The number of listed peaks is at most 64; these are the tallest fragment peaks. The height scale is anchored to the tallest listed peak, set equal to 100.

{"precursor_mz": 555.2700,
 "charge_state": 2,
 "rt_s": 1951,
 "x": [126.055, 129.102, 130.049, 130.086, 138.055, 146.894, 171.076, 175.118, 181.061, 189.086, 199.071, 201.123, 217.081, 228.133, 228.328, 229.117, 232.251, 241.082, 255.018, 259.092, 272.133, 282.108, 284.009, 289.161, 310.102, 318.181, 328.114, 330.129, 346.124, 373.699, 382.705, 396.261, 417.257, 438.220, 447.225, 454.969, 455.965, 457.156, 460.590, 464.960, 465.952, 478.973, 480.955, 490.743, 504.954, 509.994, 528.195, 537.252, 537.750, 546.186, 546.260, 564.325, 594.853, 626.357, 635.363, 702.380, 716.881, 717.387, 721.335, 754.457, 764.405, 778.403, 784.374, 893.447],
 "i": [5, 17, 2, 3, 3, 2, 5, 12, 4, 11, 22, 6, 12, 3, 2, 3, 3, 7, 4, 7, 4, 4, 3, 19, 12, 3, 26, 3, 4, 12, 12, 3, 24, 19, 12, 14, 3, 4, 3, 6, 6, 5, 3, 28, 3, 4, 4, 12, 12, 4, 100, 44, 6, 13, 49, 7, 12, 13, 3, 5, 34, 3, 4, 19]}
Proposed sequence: ESEEAFKNR (high)
Modifications: none
Molecular formula: C46H72N14O18
Precursor error: +9.5 ppm
Matched intensity: 69%
Cleavages seen: 8 of 8
Protein match: Mortality factor 4-like protein 2 (MORF4L2, Q15014)
Location: 110-118
Measured neutral mass: 1108.525 Da
Order not fixed by the main ion series: none
Explained peaks:
175.12,y1
189.09,a2
199.07,b2-H2O
217.08,b2
241.08,int(EE-H2O)
259.09,int(EE)
272.13,y2-NH3
289.16,y2
318.18,y5 2+
328.11,b3-H2O
330.13,int(EEA)
346.12,b3
373.70,y6-H2O 2+
382.71,y6 2+
417.26,y3
438.22,y7-H2O 2+
447.23,y7 2+
457.16,b4-H2O
490.74,y8 2+
528.20,b5-H2O
546.26,precursor-H2O 2+
564.33,y4
635.36,y5
764.41,y6
893.45,y7

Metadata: Source organism: Homo sapiens. Precursors were fragmented using HCD.